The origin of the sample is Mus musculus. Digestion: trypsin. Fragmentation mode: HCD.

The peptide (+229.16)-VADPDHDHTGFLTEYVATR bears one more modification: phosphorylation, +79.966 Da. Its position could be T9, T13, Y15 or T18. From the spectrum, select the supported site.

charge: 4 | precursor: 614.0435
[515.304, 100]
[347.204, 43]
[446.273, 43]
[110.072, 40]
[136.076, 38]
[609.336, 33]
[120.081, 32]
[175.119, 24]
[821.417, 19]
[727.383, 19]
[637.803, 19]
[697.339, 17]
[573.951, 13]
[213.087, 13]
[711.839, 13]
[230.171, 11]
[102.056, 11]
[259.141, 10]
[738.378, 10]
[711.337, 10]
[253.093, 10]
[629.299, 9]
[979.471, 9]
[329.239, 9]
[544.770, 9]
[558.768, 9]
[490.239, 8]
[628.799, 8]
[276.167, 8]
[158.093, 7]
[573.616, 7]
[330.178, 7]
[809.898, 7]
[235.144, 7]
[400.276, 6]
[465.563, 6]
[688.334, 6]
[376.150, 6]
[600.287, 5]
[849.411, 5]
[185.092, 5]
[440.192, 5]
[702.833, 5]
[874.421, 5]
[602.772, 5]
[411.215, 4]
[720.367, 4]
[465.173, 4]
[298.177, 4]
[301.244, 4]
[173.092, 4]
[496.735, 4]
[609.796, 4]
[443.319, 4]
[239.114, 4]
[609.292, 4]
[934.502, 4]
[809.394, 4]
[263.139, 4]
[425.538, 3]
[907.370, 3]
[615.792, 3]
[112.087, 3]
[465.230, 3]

The modification is on T13: (+229.16)-VADPDHDHTGFLT(+79.97)EYVATR. Judged by y5 at 609.336 and y6 at 738.378, the fit is to T13 and not to Y15. Supporting ion data: b9^2 at 609.292, b10^2 at 637.803 and b11^2 at 711.337. Fit: T13, not T9. y3 at 347.204, y4 at 446.273 and y5 at 609.336 can be matched with the modification on T13, but not with it on T18.

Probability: 0.99
Fragment ions:
515.304 → b3
347.204 → y3
446.273 → y4
110.072 → immonium H
136.076 → immonium Y
609.336 → y5
120.081 → immonium F
175.119 → y1
821.417 → y7-H3PO4
727.383 → b5
637.803 → b10^2
213.087 → int. DP
711.839 → b11^2 13C
230.171 → cleaved tag
102.056 → immonium E
259.141 → y2-NH3
738.378 → y6
711.337 → b11^2
253.093 → int. DH
629.299 → b10-H2O^2 13C
979.471 → b7
329.239 → b1
558.768 → b8^2
490.239 → b7^2
628.799 → b10-H2O^2
276.167 → y2
158.093 → y1-NH3
330.178 → y3-NH3
809.898 → b13-H3PO4^2 13C
235.144 → int. YV-CO
400.276 → b2
600.287 → b9-H2O^2
185.092 → int. DP-CO
411.215 → y7-H3PO4^2
720.367 → y6-H2O
465.173 → int. DPDH
301.244 → a1
173.092 → int. AT
609.796 → b9^2 13C
239.114 → int. HT
609.292 → b9^2
934.502 → y8-H3PO4
809.394 → b13-H3PO4^2
263.139 → int. YV
425.538 → b10^3
112.087 → immonium R-NH3